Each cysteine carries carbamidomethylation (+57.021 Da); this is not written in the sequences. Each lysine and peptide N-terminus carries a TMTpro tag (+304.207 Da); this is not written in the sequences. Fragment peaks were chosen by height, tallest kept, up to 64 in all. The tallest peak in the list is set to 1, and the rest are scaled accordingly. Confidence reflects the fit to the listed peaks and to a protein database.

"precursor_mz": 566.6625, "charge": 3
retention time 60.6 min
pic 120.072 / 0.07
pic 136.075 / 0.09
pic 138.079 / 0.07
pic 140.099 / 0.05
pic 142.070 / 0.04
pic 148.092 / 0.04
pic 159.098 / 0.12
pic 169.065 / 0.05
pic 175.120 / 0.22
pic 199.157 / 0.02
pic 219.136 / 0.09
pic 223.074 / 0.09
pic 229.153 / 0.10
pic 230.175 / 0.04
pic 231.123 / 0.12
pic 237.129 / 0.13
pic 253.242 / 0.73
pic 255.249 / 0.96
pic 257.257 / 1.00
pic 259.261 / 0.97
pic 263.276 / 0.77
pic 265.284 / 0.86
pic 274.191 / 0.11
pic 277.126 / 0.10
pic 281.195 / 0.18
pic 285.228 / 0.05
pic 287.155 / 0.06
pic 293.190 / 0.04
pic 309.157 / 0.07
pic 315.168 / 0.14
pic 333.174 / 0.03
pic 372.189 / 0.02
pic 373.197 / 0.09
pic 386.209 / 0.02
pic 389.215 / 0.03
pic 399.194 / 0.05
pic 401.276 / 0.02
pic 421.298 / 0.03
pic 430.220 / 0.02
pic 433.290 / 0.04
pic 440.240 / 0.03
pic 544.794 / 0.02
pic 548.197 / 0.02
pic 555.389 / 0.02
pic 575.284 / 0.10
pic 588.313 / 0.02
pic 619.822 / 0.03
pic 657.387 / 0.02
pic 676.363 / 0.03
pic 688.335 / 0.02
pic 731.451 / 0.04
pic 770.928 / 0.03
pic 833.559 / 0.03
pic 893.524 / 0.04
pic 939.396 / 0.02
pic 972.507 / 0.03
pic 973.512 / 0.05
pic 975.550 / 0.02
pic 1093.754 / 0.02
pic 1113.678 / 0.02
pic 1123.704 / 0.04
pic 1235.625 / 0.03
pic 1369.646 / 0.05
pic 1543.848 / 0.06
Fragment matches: 175.120 [y1], 274.191 [y2], 372.189 [y3-NH3], 389.215 [y3], 575.284 [y5], 1123.704 [b5]
Candidates, best first:
  KATVDADDVR, good
Molecular formula: C60[13C]14H126N16[15N]4O24 | Calculated mass: 1696.9605 Da | Precursor mass error: +3.0 ppm | Matched intensity: 6% | Bond coverage: 4 of 9 | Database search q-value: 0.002 | Measured neutral mass: 1696.966 Da | Order taken from the database: K1-D5, A6-D7

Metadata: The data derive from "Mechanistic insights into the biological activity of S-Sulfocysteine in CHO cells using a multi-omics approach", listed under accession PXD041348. Sample organism: Cricetulus griseus. Conditions of this sample: run type: fraction series; strain: CHO-K1 GS; material: cells; extract: tryptic peptides, high pH reversed-phase fraction; fraction: fraction 2. The sample was digested using trypsin. The data come from timsTOF Pro.